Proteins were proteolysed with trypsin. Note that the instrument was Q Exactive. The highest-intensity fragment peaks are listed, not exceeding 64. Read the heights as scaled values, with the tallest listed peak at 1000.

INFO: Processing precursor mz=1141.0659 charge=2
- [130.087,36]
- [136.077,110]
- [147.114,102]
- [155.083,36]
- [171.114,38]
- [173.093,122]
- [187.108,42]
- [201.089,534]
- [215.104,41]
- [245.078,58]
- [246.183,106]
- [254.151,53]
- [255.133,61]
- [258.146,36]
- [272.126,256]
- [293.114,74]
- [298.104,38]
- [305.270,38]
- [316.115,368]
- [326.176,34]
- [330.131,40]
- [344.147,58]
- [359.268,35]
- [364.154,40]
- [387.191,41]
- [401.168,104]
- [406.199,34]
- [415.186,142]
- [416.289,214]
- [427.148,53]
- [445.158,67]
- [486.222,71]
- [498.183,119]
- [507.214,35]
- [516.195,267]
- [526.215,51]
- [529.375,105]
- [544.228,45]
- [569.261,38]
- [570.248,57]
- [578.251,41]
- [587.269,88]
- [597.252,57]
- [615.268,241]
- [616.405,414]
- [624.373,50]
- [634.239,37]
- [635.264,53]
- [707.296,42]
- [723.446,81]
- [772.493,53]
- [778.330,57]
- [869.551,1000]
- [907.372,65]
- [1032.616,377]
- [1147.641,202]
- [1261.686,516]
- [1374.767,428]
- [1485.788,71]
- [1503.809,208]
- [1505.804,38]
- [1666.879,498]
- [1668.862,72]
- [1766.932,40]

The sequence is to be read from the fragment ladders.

The neutral mass is 2280.117 Da for the 2+ precursor at m/z 1141.0659.

Start at 19.018 (water plus a proton) and follow the y series from the C-terminus:
y1 147.114: +128.096 = K
y2 246.183: +99.069 = V
y3 359.268: +113.085 = L/I
y4 416.289: +57.021 = G
y5 529.375: +113.086 = L/I
y6 616.405: +87.030 = S
y? 772.493: +156.088 = maybe R, or G + V; order not shown
y? 869.551: +97.058 = P
y? 1032.616: +163.065 = Y
y? 1147.641: +115.025 = D
y? 1261.686: +114.045 = N
y? 1374.767: +113.081 = L/I
y? 1503.809: +129.042 = E
y? 1666.879: +163.070 = Y
What is left from the last y ion to MH+: 614.25 = a gap (residues unknown)

The b ions, taken from the N-terminus, build up from a proton (1.007):
b2 201.089: +200.082 = maybe A + E, or C + P; order not shown
b3 272.126: +71.037 = A
b4 401.168: +129.042 = E
b5 516.195: +115.027 = D
b6 615.268: +99.073 = V
b7 778.330: +163.062 = Y
b8 907.372: +129.042 = E

What the steps support is {200.082}AEDVYELNDYP{156.088}SLGLVK; they leave the rest open. Any L could be I.

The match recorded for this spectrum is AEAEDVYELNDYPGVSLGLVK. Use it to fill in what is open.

200.082 = AE (calculated 200.080)
156.088 = GV (calculated 156.090)
Whole peptide: calculated 2280.116 Da, measured 2280.117.

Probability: 0.99
Assignments: y1-NH3 = 130.087 | imm(Y) = 136.077 | y1 = 147.114 | int. PG = 155.083 | int. LG = 171.114 | a2 = 173.093 | int. VS = 187.108 | b2 = 201.089 | int. DV = 215.104 | int. ED = 245.078 | y2 = 246.183 | int. PGV = 254.151 | int. SLG = 258.146 | b3 = 272.126 | int. YE = 293.114 | int. AED-H2O = 298.104 | int. AED = 316.115 | int. EAE = 330.131 | int. EDV = 344.147 | y3 = 359.268 | b4 = 401.168 | int. YEL = 406.199 | int. AEDV = 415.186 | y4 = 416.289 | int. EAED = 445.158 | b5-H2O = 498.183 | int. EDVY = 507.214 | b5 = 516.195 | y5 = 529.375 | a6 = 587.269 | b6-H2O = 597.252 | b6 = 615.268 | y6 = 616.405 | y8 = 772.493 | b7 = 778.330 | y9 = 869.551 | b8 = 907.372 | y10 = 1032.616 | y11 = 1147.641 | y12 = 1261.686 | y13 = 1374.767 | y14-H2O = 1485.788 | y14 = 1503.809 | y15 = 1666.879